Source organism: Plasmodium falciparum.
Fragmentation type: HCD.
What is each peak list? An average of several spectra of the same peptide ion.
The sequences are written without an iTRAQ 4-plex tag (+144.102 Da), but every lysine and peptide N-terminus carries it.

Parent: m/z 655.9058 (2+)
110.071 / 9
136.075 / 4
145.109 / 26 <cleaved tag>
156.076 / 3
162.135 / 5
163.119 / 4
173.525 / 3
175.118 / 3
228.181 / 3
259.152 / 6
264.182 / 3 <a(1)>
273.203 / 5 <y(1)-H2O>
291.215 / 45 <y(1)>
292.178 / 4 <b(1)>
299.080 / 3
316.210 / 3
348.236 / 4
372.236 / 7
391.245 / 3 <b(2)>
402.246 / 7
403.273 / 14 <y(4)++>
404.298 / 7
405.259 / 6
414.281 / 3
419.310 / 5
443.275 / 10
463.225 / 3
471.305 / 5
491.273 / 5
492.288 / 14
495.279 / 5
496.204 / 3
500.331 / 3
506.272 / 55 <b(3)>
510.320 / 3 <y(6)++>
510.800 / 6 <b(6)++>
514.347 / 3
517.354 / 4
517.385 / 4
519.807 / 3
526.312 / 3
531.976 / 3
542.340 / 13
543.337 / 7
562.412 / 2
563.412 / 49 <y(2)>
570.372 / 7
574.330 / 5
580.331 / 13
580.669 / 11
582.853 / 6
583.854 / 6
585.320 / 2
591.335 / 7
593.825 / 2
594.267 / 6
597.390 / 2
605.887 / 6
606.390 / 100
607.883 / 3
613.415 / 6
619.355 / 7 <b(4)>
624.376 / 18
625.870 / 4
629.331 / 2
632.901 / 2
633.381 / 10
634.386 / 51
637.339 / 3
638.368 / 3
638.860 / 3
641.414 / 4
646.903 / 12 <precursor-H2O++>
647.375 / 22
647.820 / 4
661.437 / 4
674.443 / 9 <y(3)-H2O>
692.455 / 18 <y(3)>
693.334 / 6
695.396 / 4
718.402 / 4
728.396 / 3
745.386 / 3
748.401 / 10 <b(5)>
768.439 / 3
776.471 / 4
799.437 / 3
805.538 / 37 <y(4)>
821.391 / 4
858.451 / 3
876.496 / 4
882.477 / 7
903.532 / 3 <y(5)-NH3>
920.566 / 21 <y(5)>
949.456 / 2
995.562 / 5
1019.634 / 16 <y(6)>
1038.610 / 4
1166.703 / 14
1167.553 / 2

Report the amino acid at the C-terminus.
Lysine, symbol K.

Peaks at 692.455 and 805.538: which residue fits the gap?
The interval measures 113.083 and matches leucine or isoleucine (L/I), residue mass 113.084.

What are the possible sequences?
FVDLEKK, probability 0.99